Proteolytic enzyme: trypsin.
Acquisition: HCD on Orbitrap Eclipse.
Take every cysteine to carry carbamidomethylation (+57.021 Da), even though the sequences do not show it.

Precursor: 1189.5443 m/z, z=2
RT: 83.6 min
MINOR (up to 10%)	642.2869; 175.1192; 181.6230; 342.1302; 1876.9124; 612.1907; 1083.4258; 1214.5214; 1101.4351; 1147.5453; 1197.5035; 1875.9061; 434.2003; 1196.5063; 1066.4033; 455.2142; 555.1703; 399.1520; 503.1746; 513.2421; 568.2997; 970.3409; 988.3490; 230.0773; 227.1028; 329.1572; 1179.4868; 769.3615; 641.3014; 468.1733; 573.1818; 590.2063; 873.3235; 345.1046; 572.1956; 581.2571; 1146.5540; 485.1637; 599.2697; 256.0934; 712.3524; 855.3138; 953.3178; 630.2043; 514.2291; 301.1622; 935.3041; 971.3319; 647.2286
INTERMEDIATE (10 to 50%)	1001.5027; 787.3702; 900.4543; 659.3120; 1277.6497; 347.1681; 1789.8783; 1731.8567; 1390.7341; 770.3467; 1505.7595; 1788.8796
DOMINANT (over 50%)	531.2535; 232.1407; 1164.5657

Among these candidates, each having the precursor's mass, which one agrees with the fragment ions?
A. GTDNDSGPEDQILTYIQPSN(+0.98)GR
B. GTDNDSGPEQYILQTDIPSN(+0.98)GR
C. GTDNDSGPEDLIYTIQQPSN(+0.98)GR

C, namely GTDNDSGPEDLIYTIQQPSN(+0.98)GR. Counting the matched b and y ions gives 16 for A, 13 for B and 23 for C.

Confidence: 99%
Assigned peaks: 175.1192 -> y1 | 227.1028 -> int PE | 230.0773 -> int DN | 232.1407 -> y2 | 256.0934 -> b3-H2O | 329.1572 -> y3-H2O | 342.1302 -> int PED | 345.1046 -> int DND | 347.1681 -> y3 | 399.1520 -> int GPED | 434.2003 -> y4 | 455.2142 -> int PEDL | 485.1637 -> b5-H2O | 503.1746 -> b5 | 513.2421 -> y5-H2O | 514.2291 -> y5-NH3 | 531.2535 -> y5 | 568.2997 -> int PEDLI | 572.1956 -> b6-H2O | 573.1818 -> b6-NH3 | 590.2063 -> b6 | 630.2043 -> b7-NH3 | 641.3014 -> y6-H2O | 642.2869 -> y6-NH3 | 647.2286 -> b7 | 659.3120 -> y6 | 769.3615 -> y7-H2O | 770.3467 -> y7-NH3 | 787.3702 -> y7 | 855.3138 -> b9-H2O | 873.3235 -> b9 | 900.4543 -> y8 | 970.3409 -> b10-H2O | 971.3319 -> b10-NH3 | 988.3490 -> b10 | 1001.5027 -> y9 | 1083.4258 -> b11-H2O | 1101.4351 -> b11 | 1146.5540 -> y10-H2O | 1147.5453 -> y10-NH3 | 1164.5657 -> y10 | 1196.5063 -> b12-H2O | 1197.5035 -> b12-NH3 | 1214.5214 -> b12 | 1277.6497 -> y11 | 1390.7341 -> y12 | 1505.7595 -> y13 | 1731.8567 -> y15 | 1788.8796 -> y16 | 1789.8783 -> y16 M+1 | 1875.9061 -> y17 | 1876.9124 -> y17 M+1